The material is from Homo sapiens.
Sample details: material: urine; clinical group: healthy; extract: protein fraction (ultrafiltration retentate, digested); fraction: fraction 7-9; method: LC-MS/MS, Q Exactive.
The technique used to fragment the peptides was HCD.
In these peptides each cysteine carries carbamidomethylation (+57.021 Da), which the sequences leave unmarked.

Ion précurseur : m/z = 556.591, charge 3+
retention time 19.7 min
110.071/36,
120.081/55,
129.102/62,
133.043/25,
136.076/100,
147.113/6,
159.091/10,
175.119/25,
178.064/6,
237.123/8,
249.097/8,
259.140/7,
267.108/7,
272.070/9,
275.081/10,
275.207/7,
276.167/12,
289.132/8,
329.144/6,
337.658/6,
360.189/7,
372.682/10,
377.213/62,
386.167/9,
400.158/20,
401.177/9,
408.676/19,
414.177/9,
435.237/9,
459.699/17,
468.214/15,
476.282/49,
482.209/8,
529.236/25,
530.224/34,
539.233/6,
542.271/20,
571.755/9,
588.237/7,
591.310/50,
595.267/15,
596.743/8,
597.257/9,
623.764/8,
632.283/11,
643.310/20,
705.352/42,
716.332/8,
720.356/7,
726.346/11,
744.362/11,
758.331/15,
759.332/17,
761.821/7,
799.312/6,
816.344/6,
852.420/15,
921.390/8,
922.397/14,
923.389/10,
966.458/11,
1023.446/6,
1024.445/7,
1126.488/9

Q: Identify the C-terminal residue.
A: Arginine, i.e. R.

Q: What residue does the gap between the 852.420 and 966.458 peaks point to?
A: The residue matching the gap of 114.038 is asparagine (N), residue mass 114.043.

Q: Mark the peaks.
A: y1 +R 175.119, y3 +TT 377.213, y4 +V 476.282, y5 +D 591.310, y6 +N 705.352, y7 +F 852.420, y8 +N 966.458, y9 +C 1126.488, y10^2 +H 632.283, b2 +KF 276.167, b4 +EH 542.271, b6 +CN 816.344, b6^2 408.676, b7^2 +F 482.209, b8^2 +N 539.233, b9^2 +D 596.743, y3-NH3 360.189, y10-NH3^2 623.764, y12-NH3^2 761.821, b2-NH3 259.140, b6-NH3 799.312, b6-NH3^2 400.158, b8-H2O^2 530.224, b9-NH3^2 588.237, int(EH-H2O) 249.097, int(EH) 267.108, int(CN) 275.081, int(NDV) 329.144, int(FEH) 414.177, Imm-H 110.071, Imm-F 120.081, Imm-C(cam) 133.043

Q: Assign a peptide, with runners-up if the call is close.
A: KFEHCNFNDVTTR
P(correct): 99%
Next best: none found
Further peaks fit a co-eluting peptide: RENELTYYCCKK, 3+, precursor 555.25. Ions: y1 147.113, y2 275.207, y3 435.237, b4 529.236, y4 595.267, y5 758.331, y6 921.390